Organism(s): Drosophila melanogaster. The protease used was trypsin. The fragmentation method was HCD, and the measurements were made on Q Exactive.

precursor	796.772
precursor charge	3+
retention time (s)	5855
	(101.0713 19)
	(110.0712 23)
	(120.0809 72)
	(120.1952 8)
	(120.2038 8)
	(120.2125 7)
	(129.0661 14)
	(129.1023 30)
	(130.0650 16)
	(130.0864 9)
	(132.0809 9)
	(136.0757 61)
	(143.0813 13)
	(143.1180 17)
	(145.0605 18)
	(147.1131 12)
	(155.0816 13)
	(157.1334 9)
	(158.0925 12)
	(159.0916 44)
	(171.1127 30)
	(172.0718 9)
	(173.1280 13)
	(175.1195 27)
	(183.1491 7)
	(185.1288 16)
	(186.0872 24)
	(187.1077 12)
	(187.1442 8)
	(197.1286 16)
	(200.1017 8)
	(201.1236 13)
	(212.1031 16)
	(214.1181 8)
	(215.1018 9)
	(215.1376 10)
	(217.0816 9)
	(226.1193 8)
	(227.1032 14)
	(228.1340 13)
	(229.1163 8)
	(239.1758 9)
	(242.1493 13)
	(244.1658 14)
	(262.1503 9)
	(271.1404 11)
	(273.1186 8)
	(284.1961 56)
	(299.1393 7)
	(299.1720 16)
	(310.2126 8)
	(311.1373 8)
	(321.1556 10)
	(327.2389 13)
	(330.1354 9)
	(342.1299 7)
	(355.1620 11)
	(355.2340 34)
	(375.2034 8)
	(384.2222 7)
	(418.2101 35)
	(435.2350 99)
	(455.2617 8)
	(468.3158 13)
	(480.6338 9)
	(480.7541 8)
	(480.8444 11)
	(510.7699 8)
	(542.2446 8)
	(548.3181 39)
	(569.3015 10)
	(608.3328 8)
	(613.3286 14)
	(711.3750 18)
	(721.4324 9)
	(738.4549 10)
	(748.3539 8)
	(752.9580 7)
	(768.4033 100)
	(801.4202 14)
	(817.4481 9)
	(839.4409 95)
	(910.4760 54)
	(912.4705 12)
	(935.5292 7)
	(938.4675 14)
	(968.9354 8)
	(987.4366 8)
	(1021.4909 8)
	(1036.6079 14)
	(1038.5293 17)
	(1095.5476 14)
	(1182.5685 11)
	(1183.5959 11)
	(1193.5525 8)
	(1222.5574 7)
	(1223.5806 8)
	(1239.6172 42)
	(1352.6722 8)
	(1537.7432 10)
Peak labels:
175.1195,y(1)+
435.2350,y(3)+
548.3181,y(4)+
711.3750,y(5)+
768.4033,y(6)+
839.4409,y(7)+
910.4760,y(8)+
1038.5293,y(9)+
1095.5476,y(10)+
1182.5685,y(11)+
1239.6172,y(12)+
1352.6722,y(13)+
171.1127,b(2)+
284.1961,b(3)+
355.2340,b(4)+
468.3158,b(5)+
738.4549,b(8)+
1036.6079,b(11)+
158.0925,y(1)-NH3+
321.1556,y(2)-NH3+
418.2101,y(3)-NH3+
1021.4909,y(9)-NH3+
721.4324,b(8)-NH3+
143.1180,a(2)+
327.2389,a(4)+
129.0661,internal AG
143.0813,internal AA
145.0605,internal GS
157.1334,internal LA-CO
172.0718,internal GN
185.1288,internal LA
186.0872,internal NA
200.1017,internal QA
214.1181,internal NV
228.1340,internal IN
242.1493,internal ALG
271.1404,internal GNV
273.1186,internal SGQ
299.1720,internal INA
384.2222,internal LGNV
101.0713,imm Q
136.0757,imm Y
Ranked matches:
1. GLLALGNVINALGSGQAAGYIPYR	near certain
Chemical formula: C108H174N30O31 | Monoisotopic mass: 2387.2961 Da | Matched intensity: 60% | Bond coverage: 17 of 23 | Protein match: EG:BACR25B3.9 protein (Klp3A, Q9XZ29) | Location: 265-288 | Precursor neutral mass: 2387.294 Da